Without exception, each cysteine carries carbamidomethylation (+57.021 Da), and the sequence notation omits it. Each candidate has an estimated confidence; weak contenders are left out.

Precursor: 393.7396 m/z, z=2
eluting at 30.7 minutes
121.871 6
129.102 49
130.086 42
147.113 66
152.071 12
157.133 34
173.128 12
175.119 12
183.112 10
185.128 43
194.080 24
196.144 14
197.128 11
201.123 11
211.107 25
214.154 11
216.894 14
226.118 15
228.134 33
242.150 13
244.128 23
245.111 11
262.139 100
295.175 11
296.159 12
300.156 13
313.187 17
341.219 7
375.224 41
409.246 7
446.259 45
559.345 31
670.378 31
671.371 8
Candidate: VQLALDK
Chance of being right: 0.99
Chemical formula: C35H63N9O11; Theoretical neutral mass: 785.4647 Da; Precursor mass error: -0.1 ppm; Matched intensity: 78%; Bond coverage: 5 of 6; Protein match: Ancillary SecYEG translocon subunit (PMI1843, B4EZT1); Residues whose order the peaks leave open: V1-Q2
Peaks accounted for: y1-H2O at 129.102, y1-NH3 at 130.086, y1 at 147.113, LA-CO internal at 157.133, LA internal at 185.128, b2-NH3 at 211.107, QL-CO internal at 214.154, b2 at 228.134, QL internal at 242.150, y2-H2O at 244.128, y2-NH3 at 245.111, y2 at 262.139, ALD internal at 300.156, QLA internal at 313.187, b3 at 341.219, y3 at 375.224, y4 at 446.259, y5 at 559.345, y6-NH3 at 670.378

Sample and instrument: Organisms in this study: Candida albicans and Proteus mirabilis HI4320. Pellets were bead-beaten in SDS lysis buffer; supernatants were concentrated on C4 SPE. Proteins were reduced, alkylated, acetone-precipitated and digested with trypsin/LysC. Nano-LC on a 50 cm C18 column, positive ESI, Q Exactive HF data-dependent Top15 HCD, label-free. The sample: strain: HI4320; medium: KBM cell culture medium; treatment: none (unconditioned medium); time: 5 h. The protease here was trypsin. What were the spectra measured on? Q Exactive HF.